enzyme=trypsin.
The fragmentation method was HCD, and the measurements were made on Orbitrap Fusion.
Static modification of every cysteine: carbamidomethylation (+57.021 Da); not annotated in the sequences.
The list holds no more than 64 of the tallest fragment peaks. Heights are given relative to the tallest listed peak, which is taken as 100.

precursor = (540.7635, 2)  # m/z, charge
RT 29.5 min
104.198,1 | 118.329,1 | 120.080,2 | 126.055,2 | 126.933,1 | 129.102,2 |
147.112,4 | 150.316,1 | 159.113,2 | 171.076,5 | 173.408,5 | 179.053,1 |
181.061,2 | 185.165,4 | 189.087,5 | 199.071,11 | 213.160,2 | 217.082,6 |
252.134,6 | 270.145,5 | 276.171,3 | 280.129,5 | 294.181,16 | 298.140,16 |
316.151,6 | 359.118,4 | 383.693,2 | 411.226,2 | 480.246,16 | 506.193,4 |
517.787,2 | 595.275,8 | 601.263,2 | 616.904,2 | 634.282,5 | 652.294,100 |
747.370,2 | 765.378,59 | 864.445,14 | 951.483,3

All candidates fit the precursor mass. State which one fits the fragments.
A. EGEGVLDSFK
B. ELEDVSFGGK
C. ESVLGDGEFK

The answer is ESVLGDGEFK, option C.

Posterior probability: 0.99
Peak identities:
- imm(F), 120.080
- y1-H2O, 129.102
- y1, 147.112
- internal VL-CO, 185.165
- a2, 189.087
- b2-H2O, 199.071
- internal VL, 213.160
- b2, 217.082
- y2-H2O, 276.171
- y2, 294.181
- y5 2+, 298.140
- b3, 316.151
- internal GDGE, 359.118
- b4-H2O, 411.226
- y4, 480.246
- y5, 595.275
- y6-H2O, 634.282
- y6, 652.294
- y7-H2O, 747.370
- y7, 765.378
- y8, 864.445
- y9, 951.483